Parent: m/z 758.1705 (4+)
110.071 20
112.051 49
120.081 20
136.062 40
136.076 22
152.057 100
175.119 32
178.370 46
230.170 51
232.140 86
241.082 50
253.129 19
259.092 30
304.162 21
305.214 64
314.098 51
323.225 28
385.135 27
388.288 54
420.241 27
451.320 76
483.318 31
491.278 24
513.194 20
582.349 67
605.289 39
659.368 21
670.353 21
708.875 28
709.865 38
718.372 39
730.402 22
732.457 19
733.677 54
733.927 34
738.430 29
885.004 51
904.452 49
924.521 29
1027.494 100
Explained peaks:
175.119  y1 +R
232.140  y2 +G
1027.494  y9
730.402  y10^2 +K(tmtpro)
885.004  y13^2 +PVL
483.318  b3^2 +(tmtpro)-K(tmtpro)LD
582.349  b5-H3PO4^2
733.677  prec-H3PO4^4
110.071  imm H
120.081  imm F
305.214  whole tag
733.927  prec-H3PO4^4 isotope
Assignment: (tmtpro)-K(tmtpro)LDES(ph)PVLK(tmtpro)PEFIGHDGR
Estimated confidence: 90%
Formula: C115[13C]21H221N28[15N]6O40P | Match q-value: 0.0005 | From protein: Histone-lysine N-methyltransferase SETD2 (Setd2, E9Q5F9) | Residues: 629-646 | Species: Mus musculus | Order not fixed by the main ion series: K1-D3, E4-S5, P6-L8, P10-D16

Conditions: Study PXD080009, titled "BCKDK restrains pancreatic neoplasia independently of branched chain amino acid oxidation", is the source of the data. Sample from Mus musculus. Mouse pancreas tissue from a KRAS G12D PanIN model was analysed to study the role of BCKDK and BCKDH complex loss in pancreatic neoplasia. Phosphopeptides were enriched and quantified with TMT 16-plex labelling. Sample conditions: material: pancreas tissue; extract: phosphopeptide enrichment (Fe-NTA). The proteins were cleaved with trypsin. Instrument = Orbitrap Fusion Lumos; fragmentation = HCD.